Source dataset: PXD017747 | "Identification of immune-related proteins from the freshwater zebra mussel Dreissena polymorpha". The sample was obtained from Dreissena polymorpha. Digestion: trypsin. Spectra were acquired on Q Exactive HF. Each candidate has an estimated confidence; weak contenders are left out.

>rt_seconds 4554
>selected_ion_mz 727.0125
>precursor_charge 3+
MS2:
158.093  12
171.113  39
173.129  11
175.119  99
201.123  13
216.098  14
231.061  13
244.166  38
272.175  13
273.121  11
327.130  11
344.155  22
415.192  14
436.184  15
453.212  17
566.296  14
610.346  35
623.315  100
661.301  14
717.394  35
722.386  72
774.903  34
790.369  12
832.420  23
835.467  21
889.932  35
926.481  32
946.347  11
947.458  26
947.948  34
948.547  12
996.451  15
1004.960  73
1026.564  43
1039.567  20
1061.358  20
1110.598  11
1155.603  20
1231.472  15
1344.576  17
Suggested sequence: GIDDDDDVDRDLLVGIYDR, 99%
Elemental formula: C91H143N25O37; Error: +3.7 ppm; Intensity explained: 67%; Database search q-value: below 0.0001; Neutral mass: 2178.016 Da
Marked peaks: 158.093 y1-NH3; 171.113 b2; 175.119 y1; 231.061 internal-DD; 273.121 y2-NH3; 436.184 y3-NH3; 453.212 y3; 566.296 y4; 610.346 y10++; 623.315 y5; 717.394 y12++; 722.386 y6; 774.903 y13++; 832.420 y14++; 835.467 y7; 889.932 y15++; 947.458 y16++; 948.547 y8; 996.451 y17-NH3++; 1004.960 y17++; 1231.472 b11; 1344.576 b12